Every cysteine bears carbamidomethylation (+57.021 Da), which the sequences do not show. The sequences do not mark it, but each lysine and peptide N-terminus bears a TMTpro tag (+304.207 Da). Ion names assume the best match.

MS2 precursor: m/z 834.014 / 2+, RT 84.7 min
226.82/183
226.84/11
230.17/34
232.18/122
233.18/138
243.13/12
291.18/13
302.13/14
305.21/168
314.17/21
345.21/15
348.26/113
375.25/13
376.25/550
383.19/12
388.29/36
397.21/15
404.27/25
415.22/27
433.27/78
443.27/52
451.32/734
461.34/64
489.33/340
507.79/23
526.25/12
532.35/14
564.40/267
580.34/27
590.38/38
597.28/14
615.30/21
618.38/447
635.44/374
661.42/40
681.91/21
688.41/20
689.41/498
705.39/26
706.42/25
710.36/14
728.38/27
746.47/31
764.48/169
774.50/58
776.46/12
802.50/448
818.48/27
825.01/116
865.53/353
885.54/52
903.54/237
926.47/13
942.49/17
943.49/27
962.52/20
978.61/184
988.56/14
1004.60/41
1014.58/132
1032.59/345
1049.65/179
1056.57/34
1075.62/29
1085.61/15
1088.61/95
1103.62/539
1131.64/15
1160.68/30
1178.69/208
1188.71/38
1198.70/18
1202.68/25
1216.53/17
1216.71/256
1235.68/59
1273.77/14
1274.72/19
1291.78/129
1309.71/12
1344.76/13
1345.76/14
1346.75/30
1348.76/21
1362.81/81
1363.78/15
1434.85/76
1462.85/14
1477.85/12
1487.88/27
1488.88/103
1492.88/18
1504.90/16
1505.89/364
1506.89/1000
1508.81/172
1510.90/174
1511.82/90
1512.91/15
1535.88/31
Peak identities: y1 +K = 451.32; y2 +I = 564.40; y3 +A = 635.44; y4 +E = 764.48; y5 +T = 865.53; y5++ = 433.27; y6 +L = 978.61; y7 +A = 1049.65; y8 +E = 1178.69; y9 +I = 1291.78; b1 +A = 376.25; b2 +I = 489.33; b3 +E = 618.38; b4 +A = 689.41; b5 +L = 802.50; b6 +T = 903.54; b7 +E = 1032.59; b8 +A = 1103.62; b9 +I = 1216.71; y4-H2O = 746.47; y8-H2O = 1160.68; y9-H2O = 1273.77; b6-H2O = 885.54; b7-H2O = 1014.58; b8-H2O = 1085.61; b9-H2O = 1198.70; a1 = 348.26; a2 = 461.34; a3 = 590.38; a4 = 661.42; a5 = 774.50; a7 = 1004.60; a9 = 1188.71; precursor-H2O++ = 825.01; IE internal = 243.13; TEA internal = 302.13; IEA internal = 314.17; EALT internal = 415.22; whole tag = 305.21
Best hit: AIEALTEAIK, confident, 99%
Molecular formula: C63[13C]14H133N13[15N]4O22
Matched intensity: 67%
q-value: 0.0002
Order not shown by the fragments: none
Apparently also in the isolation window: QFPVGEIYALAR (2+), giving b2 = 580.34; y6 = 706.42; b4 = 776.46; b6 = 962.52; y10 = 1088.61; y11 = 1235.68; b9 = 1309.71

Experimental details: Cleaved with trypsin. Analysis was carried out on Orbitrap Fusion Lumos.